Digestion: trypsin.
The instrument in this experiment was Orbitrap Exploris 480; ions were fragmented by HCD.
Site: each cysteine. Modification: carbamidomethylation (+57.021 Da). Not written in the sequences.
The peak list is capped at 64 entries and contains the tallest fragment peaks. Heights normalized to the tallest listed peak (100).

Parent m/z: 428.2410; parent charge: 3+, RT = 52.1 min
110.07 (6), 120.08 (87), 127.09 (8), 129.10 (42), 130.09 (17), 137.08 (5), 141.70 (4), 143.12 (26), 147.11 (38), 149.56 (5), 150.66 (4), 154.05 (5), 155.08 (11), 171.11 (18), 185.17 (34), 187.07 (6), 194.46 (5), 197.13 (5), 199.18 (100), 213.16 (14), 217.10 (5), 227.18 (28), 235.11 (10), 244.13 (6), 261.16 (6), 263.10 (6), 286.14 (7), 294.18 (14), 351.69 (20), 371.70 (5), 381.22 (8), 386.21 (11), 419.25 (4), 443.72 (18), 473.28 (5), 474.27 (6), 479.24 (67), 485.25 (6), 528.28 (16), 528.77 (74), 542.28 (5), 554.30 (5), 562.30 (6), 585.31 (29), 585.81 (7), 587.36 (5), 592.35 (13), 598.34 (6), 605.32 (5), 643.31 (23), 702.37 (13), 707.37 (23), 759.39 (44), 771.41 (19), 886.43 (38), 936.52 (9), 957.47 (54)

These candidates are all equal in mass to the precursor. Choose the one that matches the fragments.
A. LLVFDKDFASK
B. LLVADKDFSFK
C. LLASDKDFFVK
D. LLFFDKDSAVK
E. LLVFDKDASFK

LLVADKDFSFK, option B. The b and y ions that match come to 6 for A, 14 for B, 5 for C, 4 for D and 8 for E.

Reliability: near certain
Annotated peaks: 199.18 [a2] | 120.08 [immonium F] | 528.77 [y9++] | 479.24 [y8++] | 957.47 [y8] | 129.10 [y1-H2O] | 886.43 [y7] | 147.11 [y1] | 185.17 [internal LV-CO] | 585.31 [y10++] | 227.18 [b2] | 143.12 [internal VA-CO] | 643.31 [y5] | 771.41 [y6] | 171.11 [internal VA] | 443.72 [y7++] | 130.09 [y1-NH3] | 528.28 [y4] | 294.18 [y2] | 213.16 [internal LV] | 386.21 [y6++] | 235.11 [internal FS] | 381.22 [y3] | 286.14 [internal VAD] | 187.07 [internal AD] | 244.13 [internal DK] | 263.10 [internal DF] | 217.10 [internal FS-H2O]